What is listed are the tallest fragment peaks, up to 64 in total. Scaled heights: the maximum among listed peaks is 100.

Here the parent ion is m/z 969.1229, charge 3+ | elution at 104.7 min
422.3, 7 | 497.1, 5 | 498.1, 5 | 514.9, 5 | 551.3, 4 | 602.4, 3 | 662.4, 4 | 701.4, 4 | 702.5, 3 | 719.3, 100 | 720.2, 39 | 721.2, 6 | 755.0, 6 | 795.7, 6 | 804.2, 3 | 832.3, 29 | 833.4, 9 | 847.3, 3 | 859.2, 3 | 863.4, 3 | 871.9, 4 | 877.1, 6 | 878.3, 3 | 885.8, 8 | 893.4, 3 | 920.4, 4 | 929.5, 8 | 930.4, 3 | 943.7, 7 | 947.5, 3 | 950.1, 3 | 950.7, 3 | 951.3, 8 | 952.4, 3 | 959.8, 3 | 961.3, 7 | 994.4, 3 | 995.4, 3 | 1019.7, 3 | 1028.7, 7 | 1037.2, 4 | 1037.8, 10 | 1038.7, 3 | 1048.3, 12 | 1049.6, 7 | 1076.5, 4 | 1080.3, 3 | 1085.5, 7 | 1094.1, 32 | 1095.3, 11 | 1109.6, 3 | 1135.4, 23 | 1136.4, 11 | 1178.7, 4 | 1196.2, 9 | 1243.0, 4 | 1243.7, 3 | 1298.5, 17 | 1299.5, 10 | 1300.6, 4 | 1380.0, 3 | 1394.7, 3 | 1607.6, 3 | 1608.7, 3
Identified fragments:
b5-H2O	497.1
b5-NH3	498.1
y4	551.3
y6	719.3
y6 M+1	720.2
b15++	804.2
y7	832.3
y7 M+1	833.4
b16++	885.8
b17++	929.5
y8	961.3
b19++	1037.8
y9	1048.3
b20++	1094.1
y10	1135.4
y10 M+1	1136.4
y21++	1196.2
y11	1298.5
y11 M+1	1299.5
b15	1607.6
b15 M+1	1608.7
Rank 1: ESAQVFDTKGNESDVYSSEIPAEFQK (confidence 99%)
Mods: none | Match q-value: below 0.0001 | From protein: Valine--tRNA ligase (valS, Q8XCB3) | Species: Escherichia coli | Neutral mass: 2904.347 Da | Order taken from the database: E1-V5, F6-V15, P21-A22, E23-K26

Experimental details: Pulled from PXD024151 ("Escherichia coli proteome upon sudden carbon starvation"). The biological material was derived from Escherichia coli. Experimental condition: material: cells. The protein sample was treated with trypsin for digestion. Tandem mass spectra were obtained on LTQ Orbitrap Elite by means of CID fragmentation. MS2 resolution: low (0.5 m/z tolerance).